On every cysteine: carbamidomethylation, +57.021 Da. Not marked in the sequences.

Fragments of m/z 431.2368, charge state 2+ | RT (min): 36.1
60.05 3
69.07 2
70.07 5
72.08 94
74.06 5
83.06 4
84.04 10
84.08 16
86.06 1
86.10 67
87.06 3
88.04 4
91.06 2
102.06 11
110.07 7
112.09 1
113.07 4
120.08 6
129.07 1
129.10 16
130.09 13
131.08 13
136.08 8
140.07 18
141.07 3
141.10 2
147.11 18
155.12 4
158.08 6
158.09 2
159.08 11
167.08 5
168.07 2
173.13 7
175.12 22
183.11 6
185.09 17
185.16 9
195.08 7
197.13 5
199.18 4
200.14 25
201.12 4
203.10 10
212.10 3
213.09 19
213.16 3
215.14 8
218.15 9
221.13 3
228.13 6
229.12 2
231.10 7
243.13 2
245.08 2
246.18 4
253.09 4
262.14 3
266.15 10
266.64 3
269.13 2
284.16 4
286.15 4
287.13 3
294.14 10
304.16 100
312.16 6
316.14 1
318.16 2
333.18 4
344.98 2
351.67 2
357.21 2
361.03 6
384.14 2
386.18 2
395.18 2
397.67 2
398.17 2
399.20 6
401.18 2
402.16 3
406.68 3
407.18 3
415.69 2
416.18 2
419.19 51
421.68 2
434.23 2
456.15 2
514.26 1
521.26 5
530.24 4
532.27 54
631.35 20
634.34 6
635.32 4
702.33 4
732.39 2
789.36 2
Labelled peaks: [(60.05, "immonium S"), (74.06, "immonium T"), (84.08, "immonium K-NH3"), (86.10, "immonium L/I"), (87.06, "a1"), (129.10, "y1-H2O"), (130.09, "y1-NH3"), (147.11, "y1"), (200.14, "a2"), (201.12, "y2-NH3"), (218.15, "y2"), (228.13, "b2"), (333.18, "y3"), (434.23, "y4"), (521.26, "y5"), (634.34, "y6")]
What it could be:
1. NLISTN(+0.98)AK: 90%
PTMs: deamidation on N6; Formula: C36H64N10O14; Theoretical neutral mass: 860.4603 Da; Bond coverage: 6 of 7; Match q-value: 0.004; Source protein: Putative RagA protein (PBR_0001, D8DXH1); Residues: 293-300; Species: Segatella baroniae; Residues the ladder does not order: N1-L2

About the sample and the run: Organism of origin: Segatella baroniae B14. The sample: strain: B14; material: cells; medium: M2-B. Proteolysis was carried out with trypsin. Acquired on Q Exactive HF with HCD.